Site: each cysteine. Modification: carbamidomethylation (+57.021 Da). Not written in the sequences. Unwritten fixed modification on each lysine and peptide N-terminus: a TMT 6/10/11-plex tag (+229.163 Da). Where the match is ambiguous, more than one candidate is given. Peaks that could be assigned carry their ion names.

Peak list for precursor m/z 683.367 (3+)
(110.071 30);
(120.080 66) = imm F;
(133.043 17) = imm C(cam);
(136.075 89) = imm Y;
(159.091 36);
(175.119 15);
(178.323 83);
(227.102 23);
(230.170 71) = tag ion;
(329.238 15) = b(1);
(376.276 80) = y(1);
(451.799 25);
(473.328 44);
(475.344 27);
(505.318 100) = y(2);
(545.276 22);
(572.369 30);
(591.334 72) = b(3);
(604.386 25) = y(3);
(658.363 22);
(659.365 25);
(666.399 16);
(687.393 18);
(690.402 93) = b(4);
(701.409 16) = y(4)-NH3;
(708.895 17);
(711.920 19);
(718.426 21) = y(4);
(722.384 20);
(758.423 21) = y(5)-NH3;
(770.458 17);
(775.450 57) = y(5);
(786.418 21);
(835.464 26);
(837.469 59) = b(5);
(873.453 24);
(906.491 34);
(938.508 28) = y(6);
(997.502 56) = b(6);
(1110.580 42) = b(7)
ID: VFN(deam)VFCLYGNVEK
P(correct): 0.98
Mods: deamidation on N3
Elemental formula: C90[13C]8H148N18[15N]2O25S
Backbone bonds with an ion: 11 of 12
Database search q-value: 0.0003
Source protein: Heterogeneous nuclear ribonucleoprotein L (HNRNPL, P14866)
Position in protein: 399-411
Organism: Homo sapiens

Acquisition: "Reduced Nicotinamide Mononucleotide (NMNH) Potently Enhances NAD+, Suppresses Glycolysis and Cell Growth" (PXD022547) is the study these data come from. The origin of the sample is Homo sapiens. Experimental condition: material: cultured cells. Digestion protease: trypsin. Instrument used: Orbitrap Fusion Lumos. Fragmentation used: HCD.